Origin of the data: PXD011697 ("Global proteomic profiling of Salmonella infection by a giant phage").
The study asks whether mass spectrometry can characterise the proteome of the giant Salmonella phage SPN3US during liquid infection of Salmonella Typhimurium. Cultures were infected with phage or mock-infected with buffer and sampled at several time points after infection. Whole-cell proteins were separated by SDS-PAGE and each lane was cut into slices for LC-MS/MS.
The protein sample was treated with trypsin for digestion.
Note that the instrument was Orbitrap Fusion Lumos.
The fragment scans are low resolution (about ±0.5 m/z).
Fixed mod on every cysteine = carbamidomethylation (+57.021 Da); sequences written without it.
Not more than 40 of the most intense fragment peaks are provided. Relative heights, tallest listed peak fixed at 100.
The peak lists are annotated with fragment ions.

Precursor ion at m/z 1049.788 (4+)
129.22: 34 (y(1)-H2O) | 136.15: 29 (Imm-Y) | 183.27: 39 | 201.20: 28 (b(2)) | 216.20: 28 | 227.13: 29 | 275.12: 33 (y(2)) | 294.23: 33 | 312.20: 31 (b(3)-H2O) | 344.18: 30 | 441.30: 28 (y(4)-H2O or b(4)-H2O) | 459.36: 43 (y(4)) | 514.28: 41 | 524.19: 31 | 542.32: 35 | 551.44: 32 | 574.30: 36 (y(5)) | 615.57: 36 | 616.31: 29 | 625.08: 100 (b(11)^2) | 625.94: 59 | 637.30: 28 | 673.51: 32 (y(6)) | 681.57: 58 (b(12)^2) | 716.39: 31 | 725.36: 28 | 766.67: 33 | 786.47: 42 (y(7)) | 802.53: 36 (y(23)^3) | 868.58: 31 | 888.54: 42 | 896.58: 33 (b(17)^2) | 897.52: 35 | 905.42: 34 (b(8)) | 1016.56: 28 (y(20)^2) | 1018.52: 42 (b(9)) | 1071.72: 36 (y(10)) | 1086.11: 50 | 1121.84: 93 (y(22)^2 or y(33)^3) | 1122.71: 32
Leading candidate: ISEETHHALTELSTNAGYPITETLSGSGDLGQ(deam)VLVDAIKK (80%); another sequence or form (20%)